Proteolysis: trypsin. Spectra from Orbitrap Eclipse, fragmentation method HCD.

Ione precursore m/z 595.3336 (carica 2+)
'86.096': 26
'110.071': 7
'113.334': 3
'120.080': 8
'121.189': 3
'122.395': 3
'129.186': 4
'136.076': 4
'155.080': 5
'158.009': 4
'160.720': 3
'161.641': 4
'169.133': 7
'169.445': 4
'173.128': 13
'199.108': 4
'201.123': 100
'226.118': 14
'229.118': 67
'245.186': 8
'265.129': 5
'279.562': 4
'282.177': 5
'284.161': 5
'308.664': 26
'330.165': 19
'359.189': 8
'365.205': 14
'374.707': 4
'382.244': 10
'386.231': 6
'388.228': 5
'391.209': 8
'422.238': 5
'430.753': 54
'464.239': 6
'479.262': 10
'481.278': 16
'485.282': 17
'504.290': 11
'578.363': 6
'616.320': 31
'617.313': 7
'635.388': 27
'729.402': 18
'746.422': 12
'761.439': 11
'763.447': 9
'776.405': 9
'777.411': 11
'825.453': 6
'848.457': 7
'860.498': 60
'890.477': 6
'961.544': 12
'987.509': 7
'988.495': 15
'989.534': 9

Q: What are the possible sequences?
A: DITPQGPVHIL (0.99)

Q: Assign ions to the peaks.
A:
L/I immonium 86.096
H immonium 110.071
internal GP 155.080
internal TP 199.108
a2 201.123
internal PQ 226.118
b2 229.118
y2 245.186
b3 330.165
y3 382.244
internal GPVH 391.209
y8-NH3^2+ 422.238
y8^2+ 430.753
b9-H2O^2+ 464.239
internal PQGPV 479.262
y9^2+ 481.278
y5 578.363
internal PQGPVH 616.320
y6 635.388
y7-NH3 746.422
y7 763.447
y8 860.498
y9 961.544